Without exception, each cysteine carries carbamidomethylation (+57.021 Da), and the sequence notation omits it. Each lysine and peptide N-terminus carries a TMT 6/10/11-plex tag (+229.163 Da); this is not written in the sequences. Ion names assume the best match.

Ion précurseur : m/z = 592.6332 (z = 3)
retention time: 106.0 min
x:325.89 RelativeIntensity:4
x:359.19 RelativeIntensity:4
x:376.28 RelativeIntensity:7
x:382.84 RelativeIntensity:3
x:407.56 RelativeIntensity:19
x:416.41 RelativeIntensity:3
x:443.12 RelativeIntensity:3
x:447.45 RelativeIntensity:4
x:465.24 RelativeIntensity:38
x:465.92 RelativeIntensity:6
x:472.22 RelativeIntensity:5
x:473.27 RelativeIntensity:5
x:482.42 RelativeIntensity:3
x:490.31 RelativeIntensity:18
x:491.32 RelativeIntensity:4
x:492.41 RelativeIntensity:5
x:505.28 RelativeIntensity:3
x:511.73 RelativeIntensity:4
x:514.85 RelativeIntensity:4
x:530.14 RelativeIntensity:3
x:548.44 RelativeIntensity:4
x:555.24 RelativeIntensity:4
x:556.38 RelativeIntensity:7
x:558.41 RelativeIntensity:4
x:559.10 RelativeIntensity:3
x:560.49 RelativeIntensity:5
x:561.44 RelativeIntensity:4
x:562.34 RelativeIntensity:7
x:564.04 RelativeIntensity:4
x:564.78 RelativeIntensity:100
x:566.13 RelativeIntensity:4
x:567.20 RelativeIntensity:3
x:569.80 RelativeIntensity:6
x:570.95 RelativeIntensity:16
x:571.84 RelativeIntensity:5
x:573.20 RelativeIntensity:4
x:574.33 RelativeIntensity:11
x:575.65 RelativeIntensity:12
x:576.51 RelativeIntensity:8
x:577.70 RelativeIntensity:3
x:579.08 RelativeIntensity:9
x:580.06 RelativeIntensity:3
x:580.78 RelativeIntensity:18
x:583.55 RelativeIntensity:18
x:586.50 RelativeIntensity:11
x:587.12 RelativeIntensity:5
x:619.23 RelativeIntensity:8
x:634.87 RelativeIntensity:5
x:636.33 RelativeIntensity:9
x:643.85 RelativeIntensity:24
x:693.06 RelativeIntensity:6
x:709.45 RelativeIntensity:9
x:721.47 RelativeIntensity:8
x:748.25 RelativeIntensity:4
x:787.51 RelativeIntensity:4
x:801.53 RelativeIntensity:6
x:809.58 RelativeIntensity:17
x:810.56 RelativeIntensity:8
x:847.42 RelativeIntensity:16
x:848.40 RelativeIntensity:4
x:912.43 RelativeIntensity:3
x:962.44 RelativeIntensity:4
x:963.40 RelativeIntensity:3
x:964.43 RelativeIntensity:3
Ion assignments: {"505.28": "y4", "619.23": "y5", "748.25": "y6", "847.42": "y7", "962.44": "y8", "709.45": "y12^2", "359.19": "b1", "407.56": "b5^2", "465.24": "b6^2", "579.08": "b8^2", "636.33": "b9^2", "848.40": "y7 isotope", "963.40": "y8 isotope"}
Peptide: EGRLEDVENLGCR [99%]
PTMs: only the fixed ones; Formula: C69[13C]4H123N22[15N]O26S; Matched intensity: 23%; Backbone bonds with an ion: 6 of 12; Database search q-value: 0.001; Species: Rattus norvegicus; Stretches of unproven order: G2-E5, L10-R13

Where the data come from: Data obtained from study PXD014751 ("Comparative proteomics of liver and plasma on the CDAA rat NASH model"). Species of origin: Rattus norvegicus. Sample details: strain: Han Wistar (RjHan:WI); time: 12 weeks on diet; diet: CDAA and CSAA animals mixed in one TMT plex. Enzyme: trypsin. The spectra come from Orbitrap Fusion Lumos, and fragmentation was by CID. Expect fragment mass errors of up to 0.5 m/z.